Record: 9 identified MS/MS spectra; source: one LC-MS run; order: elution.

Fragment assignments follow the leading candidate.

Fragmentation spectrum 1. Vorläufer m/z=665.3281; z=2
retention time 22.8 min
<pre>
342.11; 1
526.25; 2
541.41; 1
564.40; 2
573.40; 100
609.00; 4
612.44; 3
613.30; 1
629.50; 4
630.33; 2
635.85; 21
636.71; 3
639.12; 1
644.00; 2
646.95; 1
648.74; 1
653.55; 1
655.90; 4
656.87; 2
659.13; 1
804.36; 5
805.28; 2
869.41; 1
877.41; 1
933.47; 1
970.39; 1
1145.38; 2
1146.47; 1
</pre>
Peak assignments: 804.36 -> y7, 573.40 -> y10++ +PDE, 609.00 -> y11++ +A, 564.40 -> y10-H2O++, 805.28 -> y7 isotope
Candidate: IAPDEPM(ox)VTGQR
Estimated confidence: very strong

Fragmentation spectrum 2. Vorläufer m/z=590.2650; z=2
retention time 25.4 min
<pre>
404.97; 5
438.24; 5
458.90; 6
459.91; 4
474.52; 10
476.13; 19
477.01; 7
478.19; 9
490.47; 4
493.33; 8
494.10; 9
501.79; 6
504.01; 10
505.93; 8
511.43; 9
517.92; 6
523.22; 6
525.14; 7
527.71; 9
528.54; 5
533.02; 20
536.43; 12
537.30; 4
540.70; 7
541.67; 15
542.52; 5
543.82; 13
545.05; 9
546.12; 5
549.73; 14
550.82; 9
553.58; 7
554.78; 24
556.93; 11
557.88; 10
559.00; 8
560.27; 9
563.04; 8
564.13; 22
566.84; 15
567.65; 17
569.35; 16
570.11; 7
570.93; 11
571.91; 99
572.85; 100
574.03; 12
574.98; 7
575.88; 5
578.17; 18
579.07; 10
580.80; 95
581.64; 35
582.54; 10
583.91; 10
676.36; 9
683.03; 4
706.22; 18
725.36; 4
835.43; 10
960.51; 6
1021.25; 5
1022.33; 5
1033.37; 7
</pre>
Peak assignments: 478.19 -> y4, 706.22 -> y6 +EV, 835.43 -> y7 +E, 511.43 -> y9++ +GE, 1033.37 -> b10, 560.27 -> y5-NH3, 580.80 -> precursor-H2O++
Candidate: TGGEEEVEAMK
Estimated confidence: strong

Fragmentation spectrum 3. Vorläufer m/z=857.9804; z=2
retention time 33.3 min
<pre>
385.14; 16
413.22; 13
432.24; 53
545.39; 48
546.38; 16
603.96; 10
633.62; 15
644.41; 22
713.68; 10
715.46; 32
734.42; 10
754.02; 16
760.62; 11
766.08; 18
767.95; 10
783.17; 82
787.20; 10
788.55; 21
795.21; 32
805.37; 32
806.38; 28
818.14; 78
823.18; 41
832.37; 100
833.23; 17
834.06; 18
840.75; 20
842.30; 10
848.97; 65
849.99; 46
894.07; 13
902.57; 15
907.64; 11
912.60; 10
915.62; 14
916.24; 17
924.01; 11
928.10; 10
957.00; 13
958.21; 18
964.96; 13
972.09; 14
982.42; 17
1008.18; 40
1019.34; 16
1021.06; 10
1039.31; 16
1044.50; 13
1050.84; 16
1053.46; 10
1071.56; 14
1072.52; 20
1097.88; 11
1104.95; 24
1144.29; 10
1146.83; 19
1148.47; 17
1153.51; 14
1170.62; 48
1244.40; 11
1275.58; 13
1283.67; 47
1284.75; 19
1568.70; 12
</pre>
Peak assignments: 432.24 -> y4, 545.39 -> y5 +I, 644.41 -> y6 +V, 715.46 -> y7 +A, 915.62 -> y9 +EA, 1044.50 -> y10 +E, 1071.56 -> b10, 1170.62 -> b11 +V, 1283.67 -> b12 +I, 1568.70 -> b15 +DGL, 982.42 -> b9-H2O, 1053.46 -> b10-H2O, 413.22 -> a4, 848.97 -> precursor-H2O++, 546.38 -> y5 isotope, 1284.75 -> b12 isotope
Candidate: LITIETEEAAVIDGLK
Estimated confidence: strong

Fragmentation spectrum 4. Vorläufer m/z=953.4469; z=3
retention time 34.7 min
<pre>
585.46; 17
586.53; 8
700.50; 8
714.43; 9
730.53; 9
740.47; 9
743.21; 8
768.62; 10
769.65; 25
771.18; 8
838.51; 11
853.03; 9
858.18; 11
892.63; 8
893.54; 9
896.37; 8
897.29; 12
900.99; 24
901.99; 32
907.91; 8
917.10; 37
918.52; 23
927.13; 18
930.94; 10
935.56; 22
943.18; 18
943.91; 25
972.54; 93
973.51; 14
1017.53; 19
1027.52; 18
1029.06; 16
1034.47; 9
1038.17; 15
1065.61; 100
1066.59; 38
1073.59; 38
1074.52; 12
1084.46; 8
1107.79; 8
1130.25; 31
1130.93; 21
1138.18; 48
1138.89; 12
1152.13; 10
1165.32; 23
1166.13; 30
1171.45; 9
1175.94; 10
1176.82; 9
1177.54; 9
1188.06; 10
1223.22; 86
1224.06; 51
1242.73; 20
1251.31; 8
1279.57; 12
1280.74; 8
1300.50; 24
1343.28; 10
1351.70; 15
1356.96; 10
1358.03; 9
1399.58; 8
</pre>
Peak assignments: 740.47 -> y12++, 972.54 -> y16++, 1065.61 -> y18++ +GE, 1130.25 -> y19++ +E, 1223.22 -> y21++ +DA, 1279.57 -> y22++ +I, 1351.70 -> y24++ +SG, 897.29 -> b10-H2O
Candidate: GVSGIDAEGEPFYGPEEDKM(ox)LFDAIR
Estimated confidence: strong

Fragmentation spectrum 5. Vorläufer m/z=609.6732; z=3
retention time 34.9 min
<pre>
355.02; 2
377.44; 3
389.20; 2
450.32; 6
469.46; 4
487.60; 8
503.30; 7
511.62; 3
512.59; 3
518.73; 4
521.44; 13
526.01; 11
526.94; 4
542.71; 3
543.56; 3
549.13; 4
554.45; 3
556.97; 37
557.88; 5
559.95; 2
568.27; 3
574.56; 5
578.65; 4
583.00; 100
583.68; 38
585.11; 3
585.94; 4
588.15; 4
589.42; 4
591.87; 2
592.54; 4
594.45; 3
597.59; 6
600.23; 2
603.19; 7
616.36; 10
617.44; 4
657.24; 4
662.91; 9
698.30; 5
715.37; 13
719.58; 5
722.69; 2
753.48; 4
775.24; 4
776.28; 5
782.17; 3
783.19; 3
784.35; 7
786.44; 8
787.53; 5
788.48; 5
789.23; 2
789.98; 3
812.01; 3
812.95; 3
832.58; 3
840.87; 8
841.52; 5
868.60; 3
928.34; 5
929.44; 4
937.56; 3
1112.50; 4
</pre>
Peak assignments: 389.20 -> y3 +ELK, 503.30 -> y4 +N, 616.36 -> y5 +I, 715.37 -> y6 +V, 786.44 -> y7 +A, 450.32 -> y8++ +L, 928.34 -> b8, 521.44 -> b9++ +L, 1112.50 -> b10 +A, 556.97 -> b10++, 662.91 -> b12++ +VI, 784.35 -> b14++ +NE, 840.87 -> b15++ +L, 617.44 -> y5 isotope, 787.53 -> y7 isotope, 929.44 -> b8 isotope
Candidate: YLVHNSDVLAVINELK
Estimated confidence: very strong

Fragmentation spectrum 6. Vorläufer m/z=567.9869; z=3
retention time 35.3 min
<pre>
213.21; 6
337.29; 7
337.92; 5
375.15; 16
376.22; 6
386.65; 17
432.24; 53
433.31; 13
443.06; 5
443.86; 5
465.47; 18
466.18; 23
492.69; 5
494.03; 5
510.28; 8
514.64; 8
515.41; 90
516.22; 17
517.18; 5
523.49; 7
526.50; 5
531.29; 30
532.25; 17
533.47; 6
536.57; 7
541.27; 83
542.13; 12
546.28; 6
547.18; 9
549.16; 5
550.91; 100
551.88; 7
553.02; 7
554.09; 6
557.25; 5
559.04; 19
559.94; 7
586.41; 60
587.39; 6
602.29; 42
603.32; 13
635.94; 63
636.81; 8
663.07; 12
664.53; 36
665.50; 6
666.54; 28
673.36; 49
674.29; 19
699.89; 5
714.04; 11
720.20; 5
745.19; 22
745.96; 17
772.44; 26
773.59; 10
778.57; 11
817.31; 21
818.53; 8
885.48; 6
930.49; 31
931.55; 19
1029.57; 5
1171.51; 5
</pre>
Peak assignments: 375.15 -> y3 +VEK, 432.24 -> y4 +G, 531.29 -> y5 +V, 602.29 -> y6 +A, 673.36 -> y7 +A, 337.29 -> y7++, 772.44 -> y8 +V, 386.65 -> y8++, 885.48 -> y9 +I, 745.19 -> y14++, 213.21 -> b2 +IV, 817.31 -> b7, 930.49 -> b8 +I, 466.18 -> b8++, 1029.57 -> b9 +V, 515.41 -> b9++, 550.91 -> b10++ +A, 1171.51 -> b11 +A, 586.41 -> b11++, 635.94 -> b12++ +V, 664.53 -> b13++ +G, 714.04 -> b14++ +V, 778.57 -> b15++ +E, 541.27 -> b5-H2O, 433.31 -> y4 isotope, 542.13 -> b5-H2O isotope, 603.32 -> y6 isotope, 674.29 -> y7 isotope, 773.59 -> y8 isotope, 931.55 -> b8 isotope
Candidate: IVAFQEEIVAAVGVEK
Estimated confidence: very strong

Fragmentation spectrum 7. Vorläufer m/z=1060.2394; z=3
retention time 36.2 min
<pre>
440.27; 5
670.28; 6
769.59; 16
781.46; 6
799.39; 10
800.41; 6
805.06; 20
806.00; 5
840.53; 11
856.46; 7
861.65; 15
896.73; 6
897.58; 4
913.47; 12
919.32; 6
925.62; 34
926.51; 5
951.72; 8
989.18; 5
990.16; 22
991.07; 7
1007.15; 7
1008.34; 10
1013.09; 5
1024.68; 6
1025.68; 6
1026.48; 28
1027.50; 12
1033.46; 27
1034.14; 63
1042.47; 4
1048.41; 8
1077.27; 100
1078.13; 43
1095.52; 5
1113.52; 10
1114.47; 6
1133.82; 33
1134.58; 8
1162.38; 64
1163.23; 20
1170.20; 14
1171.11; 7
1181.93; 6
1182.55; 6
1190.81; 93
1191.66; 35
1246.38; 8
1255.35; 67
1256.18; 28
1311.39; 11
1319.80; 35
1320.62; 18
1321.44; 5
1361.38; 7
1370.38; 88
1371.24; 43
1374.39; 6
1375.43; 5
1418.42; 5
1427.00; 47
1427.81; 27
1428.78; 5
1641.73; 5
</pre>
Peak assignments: 840.53 -> y8, 769.59 -> y14++, 805.06 -> y15++ +A, 861.65 -> y16++ +I, 925.62 -> y18++ +GA, 990.16 -> y19++ +E, 1033.46 -> y20++ +S, 1077.27 -> y21++ +S, 1133.82 -> y22++ +L, 1162.38 -> y23++ +G, 1190.81 -> y24++ +G, 1255.35 -> y25++ +E, 1319.80 -> y26++ +E, 1370.38 -> y27++ +T, 1427.00 -> y28++ +I, 951.72 -> y28+++, 1013.09 -> y30+++ +AI, 440.27 -> b5, 670.28 -> b7 +TE, 799.39 -> b8 +E, 856.46 -> b9 +G, 913.47 -> b10 +G, 1026.48 -> b11 +L, 1641.73 -> b18, 1170.20 -> b24++, 1374.39 -> b28++, 1024.68 -> y20-H2O++, 1246.38 -> y25-H2O++, 1361.38 -> y27-H2O++, 781.46 -> b8-H2O, 1095.52 -> b12-H2O, 1182.55 -> b13-H2O, 1113.52 -> b12 or b23++, 800.41 -> b8 isotope, 1027.50 -> b11 isotope
Candidate: AAAIITEEGGLSSEGAIAGLHYNIPVIVGVEK
Estimated confidence: very strong

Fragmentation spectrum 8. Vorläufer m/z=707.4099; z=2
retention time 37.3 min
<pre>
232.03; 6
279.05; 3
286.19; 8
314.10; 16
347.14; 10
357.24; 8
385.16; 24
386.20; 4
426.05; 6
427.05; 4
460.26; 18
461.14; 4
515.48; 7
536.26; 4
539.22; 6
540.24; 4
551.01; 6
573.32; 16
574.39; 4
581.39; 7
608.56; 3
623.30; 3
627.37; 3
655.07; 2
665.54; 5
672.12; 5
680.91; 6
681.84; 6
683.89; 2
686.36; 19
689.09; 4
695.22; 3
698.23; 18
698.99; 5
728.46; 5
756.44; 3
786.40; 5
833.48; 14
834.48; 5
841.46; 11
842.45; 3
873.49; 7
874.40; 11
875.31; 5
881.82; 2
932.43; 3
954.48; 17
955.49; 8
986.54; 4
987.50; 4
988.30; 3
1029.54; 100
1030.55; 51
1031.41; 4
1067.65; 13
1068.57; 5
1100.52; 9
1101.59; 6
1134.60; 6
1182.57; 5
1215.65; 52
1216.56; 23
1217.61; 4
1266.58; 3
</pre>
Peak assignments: 232.03 -> y2 +GR, 347.14 -> y3 +D, 460.26 -> y4 +I, 573.32 -> y5 +I, 686.36 -> y6 +L, 833.48 -> y7 +F, 932.43 -> y8 +V, 1029.54 -> y9 +P, 515.48 -> y9++, 1100.52 -> y10 +A, 1215.65 -> y11 +D, 314.10 -> b3 +VVD, 385.16 -> b4 +A, 581.39 -> b6 +PV, 728.46 -> b7 +F, 841.46 -> b8 +L, 954.48 -> b9 +I, 1067.65 -> b10 +I, 1182.57 -> b11 +D, 286.19 -> a3, 357.24 -> a4, 698.23 -> precursor-H2O++, 386.20 -> b4 isotope, 461.14 -> y4 isotope, 574.39 -> y5 isotope, 834.48 -> y7 isotope, 842.45 -> b8 isotope, 955.49 -> b9 isotope, 1030.55 -> y9 isotope, 1068.57 -> b10 isotope, 1101.59 -> y10 isotope, 1216.56 -> y11 isotope
Candidate: VVDAPVFLIIDGR
Estimated confidence: very strong

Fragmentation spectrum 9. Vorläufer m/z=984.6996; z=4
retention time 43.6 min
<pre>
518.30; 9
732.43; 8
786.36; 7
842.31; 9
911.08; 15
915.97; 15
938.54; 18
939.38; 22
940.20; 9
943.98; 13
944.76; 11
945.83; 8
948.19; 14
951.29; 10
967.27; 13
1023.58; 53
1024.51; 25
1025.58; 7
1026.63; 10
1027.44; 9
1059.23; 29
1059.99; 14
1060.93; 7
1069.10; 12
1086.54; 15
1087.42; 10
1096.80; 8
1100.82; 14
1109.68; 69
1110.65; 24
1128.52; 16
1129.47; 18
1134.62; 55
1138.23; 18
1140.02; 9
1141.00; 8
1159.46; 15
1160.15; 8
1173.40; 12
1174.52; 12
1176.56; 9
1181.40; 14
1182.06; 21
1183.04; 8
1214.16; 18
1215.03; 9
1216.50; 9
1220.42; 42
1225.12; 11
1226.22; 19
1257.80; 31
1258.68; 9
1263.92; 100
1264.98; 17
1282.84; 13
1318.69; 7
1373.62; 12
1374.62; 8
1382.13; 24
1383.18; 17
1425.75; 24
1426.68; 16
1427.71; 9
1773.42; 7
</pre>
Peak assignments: 518.30 -> y5, 732.43 -> y7 +TI, 1086.54 -> y11, 938.54 -> b16++, 967.27 -> b17++ +G, 1023.58 -> b18++ +I, 1059.23 -> b19++ +A, 1109.68 -> b20++ +T, 1138.23 -> b21++ +G, 1181.40 -> b22++ +S, 1225.12 -> b23++ +S, 1282.84 -> b24++ +D, 1382.13 -> b26++ +AQ, 1425.75 -> b27++ +S, 1087.42 -> y11 isotope
Candidate: LFEDGAEEVHEMMEDLGIATGSSDAQSPEGATIGSLIE
Estimated confidence: strong

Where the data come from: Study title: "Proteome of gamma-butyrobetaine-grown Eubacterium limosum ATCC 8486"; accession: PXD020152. The origin of the sample is Eubacterium limosum. Experimental condition: strain: ATCC 8486; genome: CP019962.1; material: cells; treatment: gamma-butyrobetaine as growth substrate; dose: 50 mM; medium: defined anaerobic low salt medium. Digestion enzyme: trypsin. Instrument of acquisition: Orbitrap Fusion. The fragment scans are low resolution (about ±0.5 m/z).